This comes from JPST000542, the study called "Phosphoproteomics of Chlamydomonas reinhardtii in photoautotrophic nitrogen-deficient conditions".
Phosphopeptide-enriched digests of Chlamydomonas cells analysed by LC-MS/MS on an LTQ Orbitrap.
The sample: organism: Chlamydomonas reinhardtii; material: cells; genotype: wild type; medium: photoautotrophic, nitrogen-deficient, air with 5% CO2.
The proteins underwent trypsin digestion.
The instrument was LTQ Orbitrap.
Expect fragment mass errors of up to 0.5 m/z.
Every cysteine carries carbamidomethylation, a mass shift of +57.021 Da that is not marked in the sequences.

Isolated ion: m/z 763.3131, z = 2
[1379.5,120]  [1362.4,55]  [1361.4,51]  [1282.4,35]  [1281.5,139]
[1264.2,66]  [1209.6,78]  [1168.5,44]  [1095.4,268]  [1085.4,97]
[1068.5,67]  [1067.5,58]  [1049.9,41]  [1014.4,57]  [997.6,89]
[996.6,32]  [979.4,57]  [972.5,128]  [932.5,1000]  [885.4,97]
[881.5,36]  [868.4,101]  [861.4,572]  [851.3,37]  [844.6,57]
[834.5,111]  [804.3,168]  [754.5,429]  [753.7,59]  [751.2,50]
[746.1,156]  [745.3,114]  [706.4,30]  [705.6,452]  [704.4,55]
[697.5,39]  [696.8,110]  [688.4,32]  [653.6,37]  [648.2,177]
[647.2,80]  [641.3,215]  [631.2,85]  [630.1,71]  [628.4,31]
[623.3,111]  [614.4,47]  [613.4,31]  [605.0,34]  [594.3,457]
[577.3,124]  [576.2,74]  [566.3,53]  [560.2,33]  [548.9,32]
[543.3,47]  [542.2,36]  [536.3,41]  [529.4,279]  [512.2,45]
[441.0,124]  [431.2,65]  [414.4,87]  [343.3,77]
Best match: DSNNYAGYEAT[Phospho]LK (99%)
Mods: phosphorylation on T11
Chemical formula: C62H93N16O27P
Precursor error: -1.1 ppm
Share of listed intensity explained: 76%
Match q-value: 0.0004
Observed mass: 1524.612 Da
Order not fixed by the main ion series: S2-N3, T11-L12
Ion assignments: y3 at 441.0, y4 at 512.2, y5 at 641.3, y6 at 804.3, y7 at 861.4, y8 at 932.5, y9 at 1095.4, y10 at 1209.6, y12++ at 705.6, b5 at 594.3, b8 at 885.4, b9 at 1014.4, b10 at 1085.4, b12 at 1379.5, y3-H3PO4 at 343.3, y4-H3PO4 at 414.4, y5-H3PO4 at 543.3, y5-H2O at 623.3, y8-H3PO4 at 834.5, y9-H3PO4 at 997.6, y11-H3PO4++ at 613.4, y12-H2O++ at 696.8, b5-H2O at 576.2, b5-NH3 at 577.3, b6-H2O at 647.2, b6-NH3 at 648.2, b8-NH3 at 868.4, b10-H2O at 1067.5, b10-NH3 at 1068.5, b11-H3PO4 at 1168.5, b12-H3PO4 at 1281.5, b12-NH3 at 1362.4, a5 at 566.3, parent-H2O++ at 754.5, b12-H3PO4 isotope at 1282.4